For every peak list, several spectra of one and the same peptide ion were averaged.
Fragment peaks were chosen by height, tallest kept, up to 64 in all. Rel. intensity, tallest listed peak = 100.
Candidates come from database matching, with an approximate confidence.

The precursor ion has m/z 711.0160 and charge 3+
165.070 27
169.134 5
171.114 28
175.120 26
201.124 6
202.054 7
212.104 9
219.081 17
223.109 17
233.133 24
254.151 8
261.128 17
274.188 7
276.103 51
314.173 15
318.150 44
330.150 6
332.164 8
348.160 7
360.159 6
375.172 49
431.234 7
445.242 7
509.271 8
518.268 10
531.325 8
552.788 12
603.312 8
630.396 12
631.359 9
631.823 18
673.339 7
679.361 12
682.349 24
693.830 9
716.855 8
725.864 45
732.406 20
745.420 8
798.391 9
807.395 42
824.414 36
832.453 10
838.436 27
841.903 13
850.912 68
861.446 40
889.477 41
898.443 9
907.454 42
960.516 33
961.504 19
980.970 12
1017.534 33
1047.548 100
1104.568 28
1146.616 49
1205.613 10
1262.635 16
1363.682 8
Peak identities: [(850.912, "y17^2"), (725.864, "y15^2"), (318.150, "b3"), (807.395, "y16^2"), (907.454, "y18^2"), (889.477, "y8"), (960.516, "y9"), (1017.534, "y10"), (1104.568, "y11"), (171.114, "b2"), (175.120, "y1"), (682.349, "y14^2"), (233.133, "internal M[Oxidation]L-CO"), (961.504, "y9 iso1"), (631.823, "y13^2"), (219.081, "internal AM[Oxidation]"), (261.128, "internal M[Oxidation]L"), (1262.635, "y13"), (841.903, "y17-H2O^2"), (630.396, "y5"), (980.970, "y19^2"), (552.788, "y11^2"), (832.453, "y7"), (518.268, "b5"), (1205.613, "y12"), (898.443, "y18-H2O^2"), (798.391, "y16-H2O^2"), (716.855, "y15-H2O^2"), (531.325, "y4"), (254.151, "b3-CH4SO"), (745.420, "y6"), (1363.682, "y14"), (509.271, "y10^2"), (332.164, "internal AM[Oxidation]L"), (603.312, "y12^2"), (673.339, "y14-H2O^2"), (431.234, "b4"), (348.160, "internal M[Oxidation]LS"), (445.242, "y8^2"), (274.188, "y2"), (201.124, "internal LS"), (330.150, "internal M[Oxidation]LS-H2O")]
Matches:
1) VAM[Oxidation]LSYSTGTSGAGSDVEKVR [99%]
Mods: oxidation on M3
Elemental formula: C88H147N25O34S
Calculated mass: 2130.0263 Da
Intensity explained: 61%
Cleavages seen: 18 of 20
Organism: Escherichia coli
Stretches of unproven order: V1-A2, E18-K19

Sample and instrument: The sample under study is from Escherichia coli. Acquired with HCD fragmentation.